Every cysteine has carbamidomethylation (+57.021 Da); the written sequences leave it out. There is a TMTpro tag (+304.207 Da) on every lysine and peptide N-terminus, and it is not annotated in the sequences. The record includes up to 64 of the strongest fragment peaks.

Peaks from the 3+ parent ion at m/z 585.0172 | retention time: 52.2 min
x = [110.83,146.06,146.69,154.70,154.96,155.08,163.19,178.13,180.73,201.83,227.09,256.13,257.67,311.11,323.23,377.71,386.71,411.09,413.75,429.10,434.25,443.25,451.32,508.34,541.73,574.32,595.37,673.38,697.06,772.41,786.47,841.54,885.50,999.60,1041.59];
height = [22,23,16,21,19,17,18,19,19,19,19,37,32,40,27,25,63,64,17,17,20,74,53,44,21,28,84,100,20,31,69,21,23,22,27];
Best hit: GPDVLTATVSGK, 99%
Chemical formula: C65[13C]14H135N15[15N]4O24
Theoretical neutral mass: 1752.0278 Da
Mass error: +1.1 ppm
Explained intensity: 35%
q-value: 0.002
Taxon: Homo sapiens
Observed mass: 1752.030 Da
Order taken from the database: G1-D3, T6-V9
Fragment assignments: y1+ +K at 451.32, y2+ +G at 508.34, y3+ +S at 595.37, b3+ +GPD at 574.32, b4+ +V at 673.38, b5+ +L at 786.47, b8-H2O+ at 1041.59

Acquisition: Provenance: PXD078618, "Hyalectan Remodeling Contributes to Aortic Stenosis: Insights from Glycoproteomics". This sample is of Homo sapiens origin. Guanidine HCl extracts of valve leaflets; reduction, alkylation, trypsin/LysC digestion, C18 cleanup, TMTpro 16plex labelling, HILIC-Z glycopeptide enrichment into 16 fractions; nanoLC C18 on Orbitrap Ascend with HCD-alt-EThcD. Sample conditions: material: aortic valve leaflet; extract: guanidine HCl extract, glycopeptide enriched (HILIC-Z); multiplexed groups: control valve, noncalcified and calcified regions of diseased valve, pooled reference. Protein digestion was performed with trypsin. How were the spectra acquired? On Orbitrap Ascend, using HCD.